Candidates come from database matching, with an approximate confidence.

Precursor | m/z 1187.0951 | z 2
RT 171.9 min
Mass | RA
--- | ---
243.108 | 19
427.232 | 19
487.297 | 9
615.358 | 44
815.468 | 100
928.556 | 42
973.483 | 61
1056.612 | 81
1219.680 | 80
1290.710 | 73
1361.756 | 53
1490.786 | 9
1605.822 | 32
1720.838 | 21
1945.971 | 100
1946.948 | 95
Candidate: LAQNPQDDEAAYQLSIQQLAR selected as M+1 (0.85); alternatively LAQNPEDDEAAYQLSIQQLAR (0.05)
The fragments do not clearly separate these candidates.
Modifications: none
Theoretical neutral mass: 2371.1768 Da
Share of listed intensity explained: 89%
Backbone bonds with an ion: 12 of 20
Order not shown by the fragments: L1-N4, P5-Q6, S15-I16, Q18-R21
Identified fragments, taking the likeliest candidate:
487.297	y4+
615.358	y5+ +Q
815.468	y7+ +SI
928.556	y8+ +L
1056.612	y9+ +Q
1219.680	y10+ +Y
1290.710	y11+ +A
1361.756	y12+ +A
1490.786	y13+ +E
1605.822	y14+ +D
1720.838	y15+ +D
1945.971	y17+ +PQ
973.483	y17++
427.232	b4+
243.108	internal QN

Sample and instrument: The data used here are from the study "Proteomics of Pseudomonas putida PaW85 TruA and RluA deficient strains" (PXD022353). The specimen is from Pseudomonas putida KT2440. Sample conditions: strain: PaW85 (KT2440 isogenic); material: whole cells; genotype: rluA deletion; medium: M9 glucose + casamino acids; time: mid-log phase. The enzyme used for digestion was trypsin. Instrument = LTQ Orbitrap XL.